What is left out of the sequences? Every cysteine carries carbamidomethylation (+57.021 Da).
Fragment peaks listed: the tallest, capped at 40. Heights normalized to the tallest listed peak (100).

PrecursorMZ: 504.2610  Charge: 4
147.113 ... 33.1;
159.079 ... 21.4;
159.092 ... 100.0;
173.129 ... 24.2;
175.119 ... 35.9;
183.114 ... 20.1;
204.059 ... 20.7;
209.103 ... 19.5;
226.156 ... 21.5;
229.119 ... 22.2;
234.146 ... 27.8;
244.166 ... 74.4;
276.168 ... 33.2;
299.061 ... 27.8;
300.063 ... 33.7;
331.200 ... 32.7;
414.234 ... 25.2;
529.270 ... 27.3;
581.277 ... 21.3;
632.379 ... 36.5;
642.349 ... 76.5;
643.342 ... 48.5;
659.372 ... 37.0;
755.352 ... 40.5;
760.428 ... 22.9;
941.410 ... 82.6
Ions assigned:
y1 +K: 147.113
y2 +P: 244.166
y3 +S: 331.200
y6 +TQV: 659.372
y7 +T: 760.428
b2 +LD: 229.119
b9: 941.410
y2-H2O: 226.156
y6-NH3: 642.349
Hits:
#1 LDFAHANDGISLTTQVSPK: 0.90
Elemental formula: C88H140N24O30
Monoisotopic mass: 2013.0167 Da
Precursor mass error: -0.9 ppm
Bonds covered: 7 of 18
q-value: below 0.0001
Taxon: Streptococcus mutans
Order not fixed by the main ion series: L1-D2, F3-G9, I10-L12, T14-V16

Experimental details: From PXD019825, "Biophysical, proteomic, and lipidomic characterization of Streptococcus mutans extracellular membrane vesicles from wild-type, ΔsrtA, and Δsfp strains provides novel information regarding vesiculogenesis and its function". Source organism: Streptococcus mutans serotype C. Streptococcus mutans wild type and deletion mutants of sortase A and the 4'-phosphopantetheinyl transferase Sfp were compared. These runs are the proteomes of cytoplasmic membrane preparations from each strain. The design tests how the gene deletions change the membrane proteome. Experimental condition: material: cytoplasmic membrane; medium: Terleckyj defined medium; genotype: srtA deletion. The enzyme used for digestion was trypsin. Instrument of acquisition: Q Exactive HF.